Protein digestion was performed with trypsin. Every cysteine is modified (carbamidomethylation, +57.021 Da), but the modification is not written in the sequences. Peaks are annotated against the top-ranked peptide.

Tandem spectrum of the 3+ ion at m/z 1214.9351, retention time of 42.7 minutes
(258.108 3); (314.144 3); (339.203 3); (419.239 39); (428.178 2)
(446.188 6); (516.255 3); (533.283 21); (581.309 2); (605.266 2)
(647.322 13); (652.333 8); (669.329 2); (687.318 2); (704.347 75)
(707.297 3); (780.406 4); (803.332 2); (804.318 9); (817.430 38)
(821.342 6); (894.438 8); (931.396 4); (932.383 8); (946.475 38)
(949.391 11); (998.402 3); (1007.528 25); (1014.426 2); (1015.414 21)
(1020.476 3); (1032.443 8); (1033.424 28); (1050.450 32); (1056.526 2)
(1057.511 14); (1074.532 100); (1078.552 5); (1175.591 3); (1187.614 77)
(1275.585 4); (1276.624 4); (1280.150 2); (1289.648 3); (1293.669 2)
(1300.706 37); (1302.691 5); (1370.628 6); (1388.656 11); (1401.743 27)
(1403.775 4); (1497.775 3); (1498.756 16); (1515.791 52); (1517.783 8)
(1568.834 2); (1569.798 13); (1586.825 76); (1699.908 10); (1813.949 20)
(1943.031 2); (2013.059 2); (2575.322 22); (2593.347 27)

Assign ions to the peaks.
y9+ = 1074.532, y10+ = 1187.614, y14+ = 1586.825, y6+ = 704.347, y13+ = 1515.791, y3+ = 419.239, y8+ = 946.475, y7+ = 817.430, y11+ = 1300.706, b10+ = 1050.450, b10-NH3+ = 1033.424, y12+ = 1401.743, y23+ = 2593.347, y23-H2O+ = 2575.322, y4+ = 533.283, y16+ = 1813.949, y13-NH3+ = 1498.756, y9-NH3+ = 1057.511, y14-NH3+ = 1569.798, y5+ = 647.322, b13+ = 1388.656, b9+ = 949.391, y15+ = 1699.908, b8-NH3+ = 804.318, b9-NH3+ = 932.383, b10-H2O+ = 1032.443, b8+ = 821.342, b13-H2O+ = 1370.628, b5+ = 446.188, b9-H2O+ = 931.396, int(NQA) = 314.144, int(QE) = 258.108, b7+ = 707.297, y4-NH3+ = 516.255, y13-H2O+ = 1497.775, int(PQI) = 339.203, b8-H2O+ = 803.332, y6-NH3+ = 687.318, b5-H2O+ = 428.178, y14-H2O+ = 1568.834, y18+ = 2013.059, y9-H2O+ = 1056.526

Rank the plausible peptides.
TSAADFNNQTPQINQAQNLANTLIQELGNNPFR
Confidence in the match: 99%
Lower-ranked matches: none found

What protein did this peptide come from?
Outer membrane protein (C2842_06075, A0AAC8N2Y4, Helicobacter pylori), residues 417 to 449; it is shared, with other genes numbering 10.